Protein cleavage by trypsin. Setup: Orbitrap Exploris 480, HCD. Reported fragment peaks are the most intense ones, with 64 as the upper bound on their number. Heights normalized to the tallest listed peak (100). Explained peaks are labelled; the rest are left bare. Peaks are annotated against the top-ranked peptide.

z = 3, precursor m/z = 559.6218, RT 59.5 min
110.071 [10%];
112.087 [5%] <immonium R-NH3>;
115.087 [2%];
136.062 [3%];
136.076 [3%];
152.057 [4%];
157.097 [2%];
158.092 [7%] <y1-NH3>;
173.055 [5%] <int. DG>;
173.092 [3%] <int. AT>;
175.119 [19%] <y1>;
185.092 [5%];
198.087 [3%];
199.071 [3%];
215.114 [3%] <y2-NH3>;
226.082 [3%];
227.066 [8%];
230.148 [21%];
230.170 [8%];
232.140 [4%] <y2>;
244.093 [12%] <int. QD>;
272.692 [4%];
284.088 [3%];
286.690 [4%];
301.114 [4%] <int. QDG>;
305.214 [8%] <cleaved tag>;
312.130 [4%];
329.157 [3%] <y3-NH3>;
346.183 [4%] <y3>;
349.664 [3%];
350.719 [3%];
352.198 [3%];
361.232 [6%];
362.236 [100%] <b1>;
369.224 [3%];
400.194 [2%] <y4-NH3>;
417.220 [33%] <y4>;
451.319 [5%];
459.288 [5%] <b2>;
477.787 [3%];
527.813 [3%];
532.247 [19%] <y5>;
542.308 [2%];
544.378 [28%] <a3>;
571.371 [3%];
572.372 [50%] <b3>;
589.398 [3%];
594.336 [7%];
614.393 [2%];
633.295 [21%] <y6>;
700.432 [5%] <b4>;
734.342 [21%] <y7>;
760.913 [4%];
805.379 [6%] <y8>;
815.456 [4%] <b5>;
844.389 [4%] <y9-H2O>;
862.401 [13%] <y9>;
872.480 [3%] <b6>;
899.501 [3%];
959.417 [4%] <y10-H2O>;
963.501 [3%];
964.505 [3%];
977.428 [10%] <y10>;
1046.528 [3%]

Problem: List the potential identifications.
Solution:
  (+304.21)-GPLQDGATTDANGR | 99%

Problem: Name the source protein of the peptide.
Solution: [F-actin]-monooxygenase MICAL3 (MICAL3, Q7RTP6), residues 843 to 856.

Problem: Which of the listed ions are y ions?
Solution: y1, y2, y3, y4, y5, y6, y7, y8, y9 and y10.